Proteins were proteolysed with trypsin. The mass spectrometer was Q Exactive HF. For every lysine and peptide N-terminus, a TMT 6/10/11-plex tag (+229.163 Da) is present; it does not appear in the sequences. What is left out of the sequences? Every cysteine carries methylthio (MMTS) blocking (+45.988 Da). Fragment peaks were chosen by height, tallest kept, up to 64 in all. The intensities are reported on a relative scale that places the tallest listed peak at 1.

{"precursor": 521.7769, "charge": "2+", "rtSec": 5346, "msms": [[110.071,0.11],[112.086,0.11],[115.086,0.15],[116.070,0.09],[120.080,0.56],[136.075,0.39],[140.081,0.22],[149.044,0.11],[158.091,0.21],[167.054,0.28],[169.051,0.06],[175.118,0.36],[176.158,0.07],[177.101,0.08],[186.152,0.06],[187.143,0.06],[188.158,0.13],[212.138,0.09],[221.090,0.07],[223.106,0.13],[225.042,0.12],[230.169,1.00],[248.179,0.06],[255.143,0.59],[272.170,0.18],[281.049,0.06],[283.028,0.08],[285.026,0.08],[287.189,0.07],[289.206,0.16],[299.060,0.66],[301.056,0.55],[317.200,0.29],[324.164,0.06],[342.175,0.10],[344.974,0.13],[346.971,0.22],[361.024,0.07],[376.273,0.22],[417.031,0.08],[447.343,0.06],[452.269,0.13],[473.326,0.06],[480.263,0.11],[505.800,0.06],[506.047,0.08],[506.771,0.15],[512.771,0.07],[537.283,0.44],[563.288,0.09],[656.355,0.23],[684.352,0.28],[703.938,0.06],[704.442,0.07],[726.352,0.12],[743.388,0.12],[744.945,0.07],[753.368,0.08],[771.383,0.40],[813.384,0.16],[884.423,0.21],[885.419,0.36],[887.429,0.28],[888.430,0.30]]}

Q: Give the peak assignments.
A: y1 (175.118); y2 (272.170); y5 (563.288); y6 (726.352); b1 (317.200); b2 (480.263); b3 (537.283); b4 (684.352); b5 (771.383); y1-NH3 (158.091); y2-NH3 (255.143); y3-NH3 (342.175); b5-H2O (753.368); a1 (289.206); a2 (452.269); a4 (656.355); a5 (743.388); precursor-H2O^2 (512.771); immonium R-NH3 (112.086); immonium F (120.080); immonium Y (136.075); cleaved tag (230.169)

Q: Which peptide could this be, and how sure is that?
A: SYGFSPR
Estimated confidence: confident

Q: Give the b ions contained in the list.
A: b1, b2, b3, b4 and b5.

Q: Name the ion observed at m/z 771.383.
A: The ion b5 gives the peak at m/z 771.383; it corresponds to the first 5 residues (SYGFS), charge 1+.

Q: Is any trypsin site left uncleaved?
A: It has none.

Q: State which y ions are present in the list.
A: y1, y2, y5 and y6.